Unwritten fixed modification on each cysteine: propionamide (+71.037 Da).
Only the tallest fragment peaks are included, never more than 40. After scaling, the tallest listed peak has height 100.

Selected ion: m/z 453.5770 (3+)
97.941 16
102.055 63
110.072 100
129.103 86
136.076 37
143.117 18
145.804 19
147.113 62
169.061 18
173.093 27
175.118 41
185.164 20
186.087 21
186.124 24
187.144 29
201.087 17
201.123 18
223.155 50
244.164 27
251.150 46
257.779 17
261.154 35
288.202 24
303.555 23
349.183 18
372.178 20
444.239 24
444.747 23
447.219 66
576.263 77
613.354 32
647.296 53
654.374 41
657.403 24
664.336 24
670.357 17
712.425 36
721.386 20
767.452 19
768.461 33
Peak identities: 102.055: imm. E, 129.103: y1-18, 147.113: y1, 186.124: y2-18, 261.154: y3, 372.178: internal-ELE, 447.219: y5, 576.263: y6, 613.354: b5, 647.296: y7, 712.425: b6
Proposed peptide: LKELEVAEGEGGK (near certain)
Modifications: none | Calculated mass: 1357.7089 Da | Precursor error: +0.2 ppm | Explained intensity: 40% | Bonds covered: 6 of 12 | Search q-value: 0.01 | Protein: Hsp90 co-chaperone Cdc37 (CDC37, Q5EAC6) | Residues: 68-80 | Protein's organism: Bos taurus | Precursor neutral mass: 1357.709 Da | Stretches of unproven order: L1-E5, G9-E10

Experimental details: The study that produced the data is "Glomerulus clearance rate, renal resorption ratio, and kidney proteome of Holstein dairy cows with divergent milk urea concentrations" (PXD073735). Source species: Bos taurus. Sample conditions: strain: German Holstein; material: kidney cortex and medulla; medium: total mixed ration, 15% crude protein. For digestion, trypsin was used. Spectrometer: Q Exactive HF.